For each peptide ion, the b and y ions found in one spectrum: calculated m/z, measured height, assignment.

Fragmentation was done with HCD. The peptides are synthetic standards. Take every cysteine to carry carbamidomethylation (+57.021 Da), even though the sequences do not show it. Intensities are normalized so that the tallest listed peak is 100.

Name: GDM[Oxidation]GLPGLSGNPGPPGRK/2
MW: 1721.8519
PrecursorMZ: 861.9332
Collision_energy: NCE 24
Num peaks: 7
490.197 33 b5
617.339 67 y13++
708.415 22 y7
775.909 33 y16++
844.387 22 b9
966.512 11 y10
1233.670 100 y13

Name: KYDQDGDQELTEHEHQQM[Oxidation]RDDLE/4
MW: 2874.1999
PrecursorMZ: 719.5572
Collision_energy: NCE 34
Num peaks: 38
148.060 100 y1
261.145 13 y2
292.166 37 b2
325.643 18 b5++
354.153 10 b6++
376.171 3 y3
407.193 55 b3
411.667 28 b7++
475.696 8 b8++
525.730 3 y8++
535.251 27 b4
540.217 13 b9++
561.906 5 y13+++
594.259 12 y9++
599.600 7 y14+++
647.299 20 y5
650.278 45 b5
651.945 2 b16+++
658.780 5 y10++
685.301 3 y16+++
707.299 23 b6
727.310 40 y11++
780.334 3 b13++
791.831 17 y12++
794.335 12 y6
822.326 83 b7
842.355 72 y13++
844.855 3 b14++
872.362 13 b21+++
898.897 43 y14++
922.393 25 y7
950.385 28 b8
963.418 18 y15++
1027.448 3 y16++
1050.452 7 y8
1079.428 20 b9
1113.472 3 y18++
1170.985 3 y19++

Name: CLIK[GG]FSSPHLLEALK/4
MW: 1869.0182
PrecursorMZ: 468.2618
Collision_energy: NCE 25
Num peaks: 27
147.113 11 y1
260.197 4 y2
274.122 44 b2
315.176 21 b4++
331.234 6 y3
343.726 4 y6++
387.206 26 b3
388.710 7 b5++
412.255 15 y7++
414.568 5 y11+++
433.229 5 b10+++
460.277 9 y4
460.782 54 y8++
495.280 49 y12+++
504.298 31 y9++
532.975 44 y13+++
547.814 91 y10++
570.670 5 y14+++
573.361 12 y5
592.798 6 b9++
621.348 100 y11++
629.344 6 b4
686.445 19 y6
742.417 10 y12++
805.922 3 b13++
823.504 6 y7
920.556 7 y8

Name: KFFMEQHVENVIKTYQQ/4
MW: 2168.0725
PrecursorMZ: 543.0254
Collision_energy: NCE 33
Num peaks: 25
147.076 100 y1
275.135 4 y2
276.171 9 b2
423.239 4 b3
474.723 23 b7++
524.258 13 b8++
539.274 1 y13+++
544.285 3 b13+++
554.280 3 b4
577.968 3 b14+++
588.779 26 b9++
632.322 12 b15+++
645.800 82 b10++
667.341 15 y5
675.008 3 b16+++
683.322 4 b5
695.335 53 b11++
743.886 2 y12++
751.877 13 b12++
780.425 4 y6
811.381 4 b6
815.924 1 b13++
866.448 2 b14++
948.440 5 b7
1047.508 2 b8

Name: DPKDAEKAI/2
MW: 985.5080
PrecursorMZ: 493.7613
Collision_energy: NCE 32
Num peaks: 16
132.102 9 y1
203.139 10 y2
213.087 3 b2
331.234 3 y3
341.182 5 b3
387.721 15 y7++
392.695 2 b7++
428.214 2 b8++
436.248 100 y8++
460.277 2 y4
531.314 4 y5
646.341 23 y6
656.289 4 b6
774.436 10 y7
784.384 2 b7
855.421 2 b8

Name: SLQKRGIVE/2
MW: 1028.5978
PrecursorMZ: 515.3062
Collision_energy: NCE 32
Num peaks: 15
148.060 40 y1
201.123 39 b2
247.129 34 y2
335.703 4 b6++
392.245 9 b7++
415.248 27 y7++
441.780 34 b8++
471.790 22 y8++
573.336 22 y5
613.378 4 b5
670.399 6 b6
701.430 64 y6
783.484 43 b7
829.489 100 y7
882.552 21 b8

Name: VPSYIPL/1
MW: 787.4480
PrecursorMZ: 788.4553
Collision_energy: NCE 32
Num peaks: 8
197.128 13 b2
229.155 56 y2
284.160 19 b3
342.239 10 y3
447.224 100 b4
560.308 72 b5
657.361 2 b6
689.387 4 y6